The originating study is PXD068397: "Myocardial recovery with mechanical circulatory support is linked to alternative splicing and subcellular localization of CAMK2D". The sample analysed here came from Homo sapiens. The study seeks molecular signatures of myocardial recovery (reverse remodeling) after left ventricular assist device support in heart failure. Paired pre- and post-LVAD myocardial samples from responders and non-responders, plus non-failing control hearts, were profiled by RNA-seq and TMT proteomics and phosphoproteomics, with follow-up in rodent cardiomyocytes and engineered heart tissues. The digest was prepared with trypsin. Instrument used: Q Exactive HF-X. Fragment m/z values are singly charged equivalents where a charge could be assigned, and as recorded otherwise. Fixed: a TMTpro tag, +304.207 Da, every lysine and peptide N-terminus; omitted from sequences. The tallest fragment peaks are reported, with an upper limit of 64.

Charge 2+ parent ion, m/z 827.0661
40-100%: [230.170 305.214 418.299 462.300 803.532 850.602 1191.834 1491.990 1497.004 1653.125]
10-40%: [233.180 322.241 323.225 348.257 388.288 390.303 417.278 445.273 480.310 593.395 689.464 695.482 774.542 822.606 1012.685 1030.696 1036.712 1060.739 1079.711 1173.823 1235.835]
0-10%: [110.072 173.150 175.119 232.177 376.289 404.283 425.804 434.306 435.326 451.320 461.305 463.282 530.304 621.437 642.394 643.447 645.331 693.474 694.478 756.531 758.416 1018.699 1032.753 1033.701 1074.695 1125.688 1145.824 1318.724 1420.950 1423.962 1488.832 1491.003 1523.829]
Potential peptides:
- IKPAALK	60%
- KIPAALK	10%
Two adjacent residues could be the other way round.
Measured neutral mass: 1652.118 Da
Annotation (top candidate): cleaved tag at 305.214; a1 at 390.303; b1 at 418.299; y1 at 451.320; b6-NH3^2 at 593.395; y5 at 803.532; a2 at 822.606; b2 at 850.602; b4 at 1018.699; y6 at 1235.835; precursor at 1653.125